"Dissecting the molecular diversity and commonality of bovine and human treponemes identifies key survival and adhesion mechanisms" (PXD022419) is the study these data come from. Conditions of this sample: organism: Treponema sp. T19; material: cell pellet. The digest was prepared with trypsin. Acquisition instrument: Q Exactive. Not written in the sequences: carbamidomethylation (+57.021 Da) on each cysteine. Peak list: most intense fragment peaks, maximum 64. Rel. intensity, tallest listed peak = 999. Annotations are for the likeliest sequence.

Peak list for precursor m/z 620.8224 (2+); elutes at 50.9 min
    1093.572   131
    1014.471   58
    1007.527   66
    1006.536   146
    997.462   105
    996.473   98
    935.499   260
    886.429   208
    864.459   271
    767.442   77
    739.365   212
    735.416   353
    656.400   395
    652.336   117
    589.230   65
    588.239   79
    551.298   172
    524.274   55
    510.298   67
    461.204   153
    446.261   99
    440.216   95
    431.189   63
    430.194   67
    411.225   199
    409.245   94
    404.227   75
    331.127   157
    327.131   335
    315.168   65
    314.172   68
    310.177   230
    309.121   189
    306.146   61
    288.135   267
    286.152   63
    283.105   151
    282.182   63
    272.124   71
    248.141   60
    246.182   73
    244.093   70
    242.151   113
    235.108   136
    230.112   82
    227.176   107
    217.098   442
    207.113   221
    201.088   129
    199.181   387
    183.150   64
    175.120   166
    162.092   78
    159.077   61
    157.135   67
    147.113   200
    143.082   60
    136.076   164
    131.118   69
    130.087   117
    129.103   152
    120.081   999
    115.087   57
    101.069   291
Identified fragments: 175.120: y1, 404.227: y3, 551.298: y4, 735.416: y6, 864.459: y7, 935.499: y8, 1006.536: y9, 1093.572: y10, 235.108: b2, 306.146: b3, 286.152: y2-NH3, 217.098: b2-H2O, 288.135: b3-H2O, 207.113: a2, 272.124: internal AAE, 314.172: internal AEI, 120.081: immonium F
Peptide matches:
1) FSAAEIAFTQR | 99%
Modified residues: none
Formula: C56H85N15O17
Error: +4.4 ppm
Share of listed intensity explained: 40%
Cleavages seen: 8 of 10
Source protein: Uncharacterized protein (HMPREF9195_00429, A0AA87NTM1)
Protein positions: 298-308
Observed mass: 1239.630 Da
Order not shown by the fragments: I6-A7, T9-Q10
Probable second peptide in the scan: ILQFSGADVYK (2+, m/z 620.83): 147.113: y1, 227.176: b2, 310.177: y2, 409.245: y3, 524.274: y4, 652.336: y6, 739.365: y7, 886.429: y8